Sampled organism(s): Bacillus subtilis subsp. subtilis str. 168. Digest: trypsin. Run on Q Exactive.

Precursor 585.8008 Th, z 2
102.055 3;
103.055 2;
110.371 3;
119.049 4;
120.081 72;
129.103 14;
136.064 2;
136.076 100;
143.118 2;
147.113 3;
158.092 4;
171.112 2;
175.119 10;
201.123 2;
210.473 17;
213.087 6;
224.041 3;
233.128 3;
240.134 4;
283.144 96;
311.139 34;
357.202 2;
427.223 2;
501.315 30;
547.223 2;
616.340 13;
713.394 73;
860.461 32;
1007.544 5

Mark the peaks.
175.119 y1; 501.315 y4; 616.340 y5; 713.394 y6; 357.202 y6²⁺; 860.461 y7; 1007.544 y8; 311.139 b2; 158.092 y1-NH3; 283.144 a2; 213.087 int(PD); 120.081 immonium F; 136.076 immonium Y

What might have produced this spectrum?
YFFPDVQVR
Match probability: 0.99